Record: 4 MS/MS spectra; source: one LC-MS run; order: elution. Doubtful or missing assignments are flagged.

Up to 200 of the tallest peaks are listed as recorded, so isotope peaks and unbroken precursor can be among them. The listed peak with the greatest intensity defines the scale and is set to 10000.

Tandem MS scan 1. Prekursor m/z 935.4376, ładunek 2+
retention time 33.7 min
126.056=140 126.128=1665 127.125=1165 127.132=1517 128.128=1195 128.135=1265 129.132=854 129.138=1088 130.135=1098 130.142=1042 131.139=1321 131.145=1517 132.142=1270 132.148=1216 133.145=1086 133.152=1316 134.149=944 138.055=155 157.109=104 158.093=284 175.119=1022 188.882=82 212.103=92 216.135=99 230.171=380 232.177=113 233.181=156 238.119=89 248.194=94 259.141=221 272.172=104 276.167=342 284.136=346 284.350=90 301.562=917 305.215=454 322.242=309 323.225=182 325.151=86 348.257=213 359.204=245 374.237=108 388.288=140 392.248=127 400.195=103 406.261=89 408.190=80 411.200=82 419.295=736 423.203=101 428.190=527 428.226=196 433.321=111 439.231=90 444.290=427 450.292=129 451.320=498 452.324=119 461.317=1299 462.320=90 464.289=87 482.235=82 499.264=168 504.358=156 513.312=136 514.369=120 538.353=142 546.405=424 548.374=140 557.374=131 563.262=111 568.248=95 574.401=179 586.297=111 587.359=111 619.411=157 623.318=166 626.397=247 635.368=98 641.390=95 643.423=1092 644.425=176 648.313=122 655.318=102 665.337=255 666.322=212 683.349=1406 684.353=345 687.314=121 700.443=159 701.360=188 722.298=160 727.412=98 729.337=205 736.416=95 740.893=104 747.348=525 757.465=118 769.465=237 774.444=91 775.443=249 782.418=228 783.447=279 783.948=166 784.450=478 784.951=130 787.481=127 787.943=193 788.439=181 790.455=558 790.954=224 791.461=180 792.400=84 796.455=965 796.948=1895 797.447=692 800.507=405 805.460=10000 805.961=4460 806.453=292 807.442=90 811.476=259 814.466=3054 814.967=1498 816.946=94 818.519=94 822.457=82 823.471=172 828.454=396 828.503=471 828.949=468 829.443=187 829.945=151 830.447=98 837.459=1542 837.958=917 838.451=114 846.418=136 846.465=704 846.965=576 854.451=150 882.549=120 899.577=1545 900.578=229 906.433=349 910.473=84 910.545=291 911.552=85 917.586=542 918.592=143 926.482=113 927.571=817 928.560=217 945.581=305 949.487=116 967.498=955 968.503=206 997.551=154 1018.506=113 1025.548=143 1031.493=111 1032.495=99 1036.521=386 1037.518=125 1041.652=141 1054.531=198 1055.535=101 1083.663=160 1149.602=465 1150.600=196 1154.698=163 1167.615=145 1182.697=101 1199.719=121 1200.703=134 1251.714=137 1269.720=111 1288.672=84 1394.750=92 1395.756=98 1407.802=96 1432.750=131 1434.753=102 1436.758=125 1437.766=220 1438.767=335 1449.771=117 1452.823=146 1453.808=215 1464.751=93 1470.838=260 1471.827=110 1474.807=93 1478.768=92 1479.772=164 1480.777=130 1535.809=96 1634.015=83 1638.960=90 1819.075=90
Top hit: [TMTpro]-RLS[Phospho]GGAVPS[Phospho]ASM[Oxidation]TR
P(correct): 60%
Lower-ranked matches: [TMTpro]-RLS[Phospho]GGAVPSAS[Phospho]M[Oxidation]TR - 40%
Positional isomers that this scan does not fully resolve.
Peak assignments for the leading candidate: 126.128 reporter ion, 127.125 reporter ion, 127.132 reporter ion, 128.128 reporter ion, 128.135 reporter ion, 129.132 reporter ion, 129.138 reporter ion, 130.135 reporter ion, 130.142 reporter ion, 131.139 reporter ion, 131.145 reporter ion, 132.142 reporter ion, 132.148 reporter ion, 133.145 reporter ion, 133.152 reporter ion, 134.149 reporter ion, 157.109 y1-H2O+, 158.093 y1-NH3+, 175.119 y1+, 259.141 y2-NH3+, 276.167 y2+, 305.215 tag ion, 359.204 y3-CH4SO+, 423.203 y3+, 433.321 a1+, 461.317 b1+, 462.320 b1+ isotope, 464.289 b7-H3PO4++, 546.405 a2+, 557.374 b2-NH3+, 563.262 y5-H2O+, 574.401 b2+, 643.423 b3-H3PO4+, 644.425 b3-H3PO4+ isotope, 700.443 b4-H3PO4+, 747.348 y7-H3PO4+, 757.465 b5-H3PO4+, 828.503 b6-H3PO4+, 846.418 y8-H3PO4+, 926.482 b6+, 927.571 b7-H3PO4+, 997.551 a7+, 1025.548 b7+, 1031.493 y11-H3PO4+, 1032.495 y11-H3PO4+ isotope

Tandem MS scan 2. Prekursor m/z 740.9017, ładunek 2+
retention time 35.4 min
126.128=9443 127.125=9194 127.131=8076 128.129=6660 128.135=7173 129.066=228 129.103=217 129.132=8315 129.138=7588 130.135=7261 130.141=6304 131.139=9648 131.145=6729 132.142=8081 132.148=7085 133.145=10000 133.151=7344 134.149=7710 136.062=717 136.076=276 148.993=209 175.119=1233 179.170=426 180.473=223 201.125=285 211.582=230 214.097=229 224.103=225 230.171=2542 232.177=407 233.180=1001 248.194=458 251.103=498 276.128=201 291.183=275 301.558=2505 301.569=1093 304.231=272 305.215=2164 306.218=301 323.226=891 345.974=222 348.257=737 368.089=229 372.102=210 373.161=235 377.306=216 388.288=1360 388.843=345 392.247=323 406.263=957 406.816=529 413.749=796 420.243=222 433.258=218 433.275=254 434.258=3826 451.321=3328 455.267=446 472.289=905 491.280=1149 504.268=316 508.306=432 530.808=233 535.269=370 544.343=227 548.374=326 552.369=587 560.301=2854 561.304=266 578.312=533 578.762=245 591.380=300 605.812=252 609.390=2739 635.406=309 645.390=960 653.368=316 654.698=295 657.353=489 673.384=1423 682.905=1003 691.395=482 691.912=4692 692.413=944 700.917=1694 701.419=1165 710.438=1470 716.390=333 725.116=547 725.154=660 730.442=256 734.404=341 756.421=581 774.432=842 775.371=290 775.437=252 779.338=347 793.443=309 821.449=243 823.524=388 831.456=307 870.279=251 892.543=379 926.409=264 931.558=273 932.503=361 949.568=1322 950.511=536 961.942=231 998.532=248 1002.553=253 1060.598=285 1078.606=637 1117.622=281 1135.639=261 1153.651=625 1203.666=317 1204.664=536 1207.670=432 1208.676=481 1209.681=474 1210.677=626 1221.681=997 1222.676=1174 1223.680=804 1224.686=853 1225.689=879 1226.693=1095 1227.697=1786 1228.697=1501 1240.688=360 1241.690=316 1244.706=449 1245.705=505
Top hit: [TMTpro]-EGS[Phospho]LTGTK[TMTpro]
P(correct): 95%
Lower-ranked matches: [TMTpro]-EGSLT[Phospho]GTK[TMTpro] - 5%
Positional isomers that this scan does not fully resolve.
Modified residues: a TMTpro tag on the N-terminus, phosphorylation on S3 and a TMTpro tag on K8; Calculated mass: 1479.7831 Da; Matched intensity: 75%; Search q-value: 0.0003; Residues whose order the peaks leave open: none
Peak assignments for the leading candidate: 126.128 reporter ion, 127.125 reporter ion, 127.131 reporter ion, 128.129 reporter ion, 128.135 reporter ion, 129.132 reporter ion, 129.138 reporter ion, 130.135 reporter ion, 130.141 reporter ion, 131.139 reporter ion, 131.145 reporter ion, 132.142 reporter ion, 132.148 reporter ion, 133.145 reporter ion, 133.151 reporter ion, 134.149 reporter ion, 305.215 tag ion, 306.218 tag ion isotope, 406.263 a1+, 434.258 b1+, 451.321 y1+, 491.280 b2+, 552.369 y2+, 560.301 b3-H3PO4+, 561.304 b3-H3PO4+ isotope, 591.380 y3-H2O+, 609.390 y3+, 673.384 b4-H3PO4+, 691.912 precursor-H3PO4++, 692.413 precursor-H3PO4++ isotope, 710.438 y4+, 774.432 b5-H3PO4+, 775.437 b5-H3PO4+ isotope, 823.524 y5+, 831.456 b6-H3PO4+, 892.543 y6-H3PO4+, 932.503 b7-H3PO4+, 949.568 y7-H3PO4+

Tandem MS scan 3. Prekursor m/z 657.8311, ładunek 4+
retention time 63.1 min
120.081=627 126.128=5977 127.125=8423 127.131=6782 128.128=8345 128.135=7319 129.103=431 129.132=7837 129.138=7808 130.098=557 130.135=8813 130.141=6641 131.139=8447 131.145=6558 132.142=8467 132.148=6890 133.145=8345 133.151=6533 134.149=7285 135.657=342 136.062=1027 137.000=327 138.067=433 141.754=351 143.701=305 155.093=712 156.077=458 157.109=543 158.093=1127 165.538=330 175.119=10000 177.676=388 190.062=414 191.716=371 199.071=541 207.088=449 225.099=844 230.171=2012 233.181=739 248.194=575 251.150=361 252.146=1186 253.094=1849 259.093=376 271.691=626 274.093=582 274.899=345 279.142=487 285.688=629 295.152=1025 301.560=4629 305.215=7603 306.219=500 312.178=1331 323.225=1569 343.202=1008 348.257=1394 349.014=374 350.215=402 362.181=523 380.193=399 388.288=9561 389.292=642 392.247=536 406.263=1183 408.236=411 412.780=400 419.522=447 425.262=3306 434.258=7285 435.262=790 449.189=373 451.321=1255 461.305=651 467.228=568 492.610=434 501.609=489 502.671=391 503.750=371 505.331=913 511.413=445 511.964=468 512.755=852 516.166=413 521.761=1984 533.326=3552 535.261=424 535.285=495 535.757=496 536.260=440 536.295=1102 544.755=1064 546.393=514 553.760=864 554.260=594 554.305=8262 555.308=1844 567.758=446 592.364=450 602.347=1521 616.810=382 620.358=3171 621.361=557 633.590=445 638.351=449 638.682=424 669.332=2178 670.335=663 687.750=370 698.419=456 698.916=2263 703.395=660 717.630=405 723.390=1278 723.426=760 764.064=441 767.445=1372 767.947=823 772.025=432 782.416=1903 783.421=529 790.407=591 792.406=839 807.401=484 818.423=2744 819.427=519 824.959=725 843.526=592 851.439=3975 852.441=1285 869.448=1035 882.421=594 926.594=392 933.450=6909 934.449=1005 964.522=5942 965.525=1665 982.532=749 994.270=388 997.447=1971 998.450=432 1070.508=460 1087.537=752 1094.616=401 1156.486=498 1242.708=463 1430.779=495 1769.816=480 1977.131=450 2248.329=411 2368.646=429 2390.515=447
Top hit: [TMTpro]-EVSM[Oxidation]DDHK[TMTpro]LS[Phospho]LDELHR
P(correct): 99%
Lower-ranked matches: none close
Modified residues: a TMTpro tag on the N-terminus, oxidation on M4, a TMTpro tag on K8 and phosphorylation on S10; Calculated mass: 2627.2912 Da; Matched intensity: 77%; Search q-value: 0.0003; Residues whose order the peaks leave open: M4-D5, K8-S10
Peak assignments: 126.128 reporter ion, 127.125 reporter ion, 127.131 reporter ion, 128.128 reporter ion, 128.135 reporter ion, 129.132 reporter ion, 129.138 reporter ion, 130.135 reporter ion, 130.141 reporter ion, 131.139 reporter ion, 131.145 reporter ion, 132.142 reporter ion, 132.148 reporter ion, 133.145 reporter ion, 133.151 reporter ion, 134.149 reporter ion, 157.109 y1-H2O+, 158.093 y1-NH3+, 175.119 y1+, 225.099 int. DH-CO, 251.150 int. LH, 253.094 int. DH, 295.152 y2-NH3+, 305.215 tag ion, 306.219 tag ion isotope, 312.178 y2+, 362.181 int. ELH-H2O, 380.193 int. ELH, 406.263 a1+, 408.236 y3-NH3+, 425.262 y3+, 434.258 b1+, 435.262 b1+ isotope, 505.331 a2+, 533.326 b2+, 536.295 y4-H2O+, 546.393 int. K[TMTpro]L, 554.305 y4+, 555.308 y4+ isotope, 567.758 b7++, 592.364 a3+, 602.347 b3-H2O+, 620.358 b3+, 621.361 b3+ isotope, 669.332 y5+, 670.335 y5+ isotope, 698.916 y9-H3PO4++, 703.395 b4-CH4SO+, 767.445 y10-H3PO4++, 767.947 y10-H3PO4++ isotope, 782.416 y6+, 783.421 y6+ isotope, 818.423 b5-CH4SO+, 819.427 b5-CH4SO+ isotope, 824.959 y11-H3PO4++, 851.439 y7-H3PO4+, 852.441 y7-H3PO4+ isotope, 882.421 b5+, 933.450 b6-CH4SO+, 934.449 b6-CH4SO+ isotope, 964.522 y8-H3PO4+, 965.525 y8-H3PO4+ isotope, 997.447 b6+, 998.450 b6+ isotope, 1070.508 b7-CH4SO+

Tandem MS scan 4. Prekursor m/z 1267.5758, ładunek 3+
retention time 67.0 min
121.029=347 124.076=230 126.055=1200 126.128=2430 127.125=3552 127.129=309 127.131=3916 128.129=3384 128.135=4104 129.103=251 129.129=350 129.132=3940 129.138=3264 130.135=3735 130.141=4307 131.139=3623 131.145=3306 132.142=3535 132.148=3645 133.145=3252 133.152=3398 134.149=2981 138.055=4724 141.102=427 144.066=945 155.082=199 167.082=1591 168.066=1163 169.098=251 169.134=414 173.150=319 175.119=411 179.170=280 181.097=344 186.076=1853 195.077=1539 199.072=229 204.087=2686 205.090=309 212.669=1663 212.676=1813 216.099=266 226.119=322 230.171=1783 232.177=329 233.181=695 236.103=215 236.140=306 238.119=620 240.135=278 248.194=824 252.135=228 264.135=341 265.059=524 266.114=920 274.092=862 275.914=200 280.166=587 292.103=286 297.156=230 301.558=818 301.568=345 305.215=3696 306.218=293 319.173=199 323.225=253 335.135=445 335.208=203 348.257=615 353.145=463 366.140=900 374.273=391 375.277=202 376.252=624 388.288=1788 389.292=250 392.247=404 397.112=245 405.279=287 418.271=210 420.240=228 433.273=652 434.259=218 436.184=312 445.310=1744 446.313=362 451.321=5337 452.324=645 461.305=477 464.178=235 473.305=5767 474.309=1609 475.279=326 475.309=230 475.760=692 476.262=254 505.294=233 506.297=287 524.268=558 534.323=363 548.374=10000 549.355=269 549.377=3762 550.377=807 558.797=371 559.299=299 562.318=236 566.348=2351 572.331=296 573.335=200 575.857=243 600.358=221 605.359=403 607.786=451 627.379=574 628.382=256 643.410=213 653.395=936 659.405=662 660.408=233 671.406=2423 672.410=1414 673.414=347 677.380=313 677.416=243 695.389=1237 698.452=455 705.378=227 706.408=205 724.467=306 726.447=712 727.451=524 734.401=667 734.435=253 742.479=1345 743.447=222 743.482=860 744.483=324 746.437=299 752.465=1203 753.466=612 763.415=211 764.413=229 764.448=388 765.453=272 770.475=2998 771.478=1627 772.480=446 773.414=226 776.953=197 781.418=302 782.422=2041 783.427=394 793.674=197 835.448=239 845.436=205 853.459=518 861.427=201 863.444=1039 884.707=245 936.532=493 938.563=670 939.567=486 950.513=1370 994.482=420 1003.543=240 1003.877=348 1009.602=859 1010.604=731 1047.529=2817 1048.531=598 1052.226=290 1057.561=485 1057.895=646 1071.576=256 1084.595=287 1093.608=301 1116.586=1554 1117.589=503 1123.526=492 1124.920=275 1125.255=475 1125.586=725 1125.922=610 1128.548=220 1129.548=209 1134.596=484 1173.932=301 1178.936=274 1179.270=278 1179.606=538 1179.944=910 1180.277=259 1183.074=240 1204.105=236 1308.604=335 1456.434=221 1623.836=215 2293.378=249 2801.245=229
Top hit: [TMTpro]-QTAEEMEGQSQEADGVNTT[Phospho]PVPS[Phospho]PASEDK[TMTpro]
P(correct): 55%
Lower-ranked matches: [TMTpro]-QTAEEMEGQS[Phospho]QEADGVNTTPVPS[Phospho]PASEDK[TMTpro] - 15%; [TMTpro]-QTAEEMEGQSQEADGVNT[Phospho]TPVPS[Phospho]PASEDK[TMTpro] - 15%
Positional isomers that this scan does not fully resolve.
Peak assignments for the leading candidate: 126.128 reporter ion, 127.125 reporter ion, 127.129 reporter ion, 127.131 reporter ion, 128.129 reporter ion, 128.135 reporter ion, 129.129 reporter ion, 129.132 reporter ion, 129.138 reporter ion, 130.135 reporter ion, 130.141 reporter ion, 131.139 reporter ion, 131.145 reporter ion, 132.142 reporter ion, 132.148 reporter ion, 133.145 reporter ion, 133.152 reporter ion, 134.149 reporter ion, 305.215 tag ion, 306.218 tag ion isotope, 397.112 int. NTT[Phospho], 405.279 a1+, 433.273 b1+, 451.321 y1+, 452.324 y1+ isotope, 475.760 y6++, 476.262 y6++ isotope, 534.323 b2+, 558.797 y8-H3PO4++, 559.299 y8-H3PO4++ isotope, 566.348 y2+, 605.359 b3+, 607.786 y8++, 677.380 y3-H2O+, 695.389 y3+, 706.408 a4+, 734.401 b4+, 764.413 y4-H2O+, 782.422 y4+, 783.427 y4+ isotope, 835.448 y5-H2O+, 845.436 b5-H2O+, 853.459 y5+, 863.444 b5+, 950.513 y6+, 994.482 b6+, 1116.586 y8-H3PO4+, 1117.589 y8-H3PO4+ isotope, 1123.526 b7+, 1308.604 b9+

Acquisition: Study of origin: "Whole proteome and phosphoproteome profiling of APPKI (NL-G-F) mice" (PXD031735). The material is from Mus musculus. Experimental condition: material: brain. Digested with trypsin. These are HCD spectra acquired on Q Exactive HF.